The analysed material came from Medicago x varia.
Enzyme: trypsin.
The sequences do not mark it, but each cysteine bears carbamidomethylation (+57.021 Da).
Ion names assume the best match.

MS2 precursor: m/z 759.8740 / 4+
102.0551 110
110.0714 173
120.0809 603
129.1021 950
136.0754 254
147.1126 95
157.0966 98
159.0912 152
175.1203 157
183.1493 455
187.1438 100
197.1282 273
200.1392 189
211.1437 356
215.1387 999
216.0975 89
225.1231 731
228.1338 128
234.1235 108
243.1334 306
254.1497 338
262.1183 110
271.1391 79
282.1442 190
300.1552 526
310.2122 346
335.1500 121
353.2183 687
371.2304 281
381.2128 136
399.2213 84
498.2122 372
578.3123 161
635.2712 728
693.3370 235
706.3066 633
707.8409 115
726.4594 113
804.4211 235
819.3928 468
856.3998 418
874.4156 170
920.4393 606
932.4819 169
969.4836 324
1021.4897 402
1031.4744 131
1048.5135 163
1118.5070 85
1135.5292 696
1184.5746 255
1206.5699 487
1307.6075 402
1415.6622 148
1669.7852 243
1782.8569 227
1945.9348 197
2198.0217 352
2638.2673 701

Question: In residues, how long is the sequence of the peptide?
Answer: 27 residues in total.

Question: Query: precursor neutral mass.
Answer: 3035.467 Da; that is (m/z − 1.00728) times 4.

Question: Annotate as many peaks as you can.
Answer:
y1 175.1203
y2 335.1500
y3 498.2122
y4 635.2712
y5 706.3066
y6 819.3928
y7 920.4393
y8 1021.4897
y9 1135.5292
y10 1206.5699
y11 1307.6075
y15 1669.7852
y16 1782.8569
y17 1945.9348
y19 2198.0217
y23 2638.2673
b2 243.1334
b3 300.1552
b4 399.2213
y9-NH3 1118.5070
b2-H2O 225.1231
b3-H2O 282.1442
b4-H2O 381.2128
a1 102.0551
a2 215.1387
a4 371.2304
internal-GV-CO 129.1021
internal-GV 157.0966
internal-PI-CO 183.1493
internal-VP 197.1282
internal-PI 211.1437
internal-NT 216.0975
internal-GVP 254.1497
internal-GGF 262.1183
internal-VPI 310.2122
internal-PIVMH 578.3123
internal-PIVMHD 693.3370
Imm-H 110.0714
Imm-F 120.0809
Imm-Y 136.0754

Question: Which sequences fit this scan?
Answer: ELGVPIVMHDYLTGGFTANTTLAHYCR, probability 99%

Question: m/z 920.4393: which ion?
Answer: m/z 920.4393: y7, the last 7 residues (TLAHYCR), charge 1+.

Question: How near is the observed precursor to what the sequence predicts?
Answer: The theoretical m/z is 759.8731, which gives an error of +1.2 ppm.

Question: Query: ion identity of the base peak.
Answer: The signal at m/z 215.1387 is annotated a2: the first 2 residues (EL), charge 1+, minus CO.